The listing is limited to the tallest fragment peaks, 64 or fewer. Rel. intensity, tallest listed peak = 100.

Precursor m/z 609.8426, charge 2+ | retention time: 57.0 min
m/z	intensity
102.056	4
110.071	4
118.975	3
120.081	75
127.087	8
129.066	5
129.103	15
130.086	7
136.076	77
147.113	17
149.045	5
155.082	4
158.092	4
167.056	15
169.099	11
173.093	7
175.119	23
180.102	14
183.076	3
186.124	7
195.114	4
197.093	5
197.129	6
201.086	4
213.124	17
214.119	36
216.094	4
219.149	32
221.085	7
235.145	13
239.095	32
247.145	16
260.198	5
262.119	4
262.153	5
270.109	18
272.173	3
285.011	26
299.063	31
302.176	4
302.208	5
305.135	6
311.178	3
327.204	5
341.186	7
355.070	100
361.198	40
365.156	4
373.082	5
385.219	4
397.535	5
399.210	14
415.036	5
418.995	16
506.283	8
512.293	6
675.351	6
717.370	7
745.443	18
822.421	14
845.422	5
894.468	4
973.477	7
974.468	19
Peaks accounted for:
147.113: y1
260.198: y2
745.443: y7
214.119: b2
327.204: b3
717.370: b7
129.103: y1-H2O
130.086: y1-NH3
197.093: b2-NH3
186.124: a2
102.056: imm. E
Proposed peptide: VNLM(+15.99)GSVELIK (prob. 90%)
Mods: oxidation on M4
Calculated monoisotopic mass: 1217.6690 Da
Mass error: +1.4 ppm
Bond coverage: 6 of 10
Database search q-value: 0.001
Protein match: DUF2470 domain-containing protein (PTTT1_LOCUS13247, A0A8J9X1S9)
Neutral mass: 1217.671 Da
Order not fixed by the main ion series: V1-N2, G5-V7, E8-L9

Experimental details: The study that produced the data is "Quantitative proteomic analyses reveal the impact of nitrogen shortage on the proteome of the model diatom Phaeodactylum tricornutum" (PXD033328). This one is from Phaeodactylum tricornutum. The study provides a reference proteome of the model diatom Phaeodactylum tricornutum under nitrogen shortage. Cells were grown for 7 days in triplicate flasks in nitrogen-rich (10N10P) or nitrate-free (00N10P) artificial seawater medium, and proteomes were compared by label-free quantitative proteomics. The protein sample was treated with trypsin for digestion. Tandem mass spectra were obtained on Q Exactive HF by means of HCD fragmentation.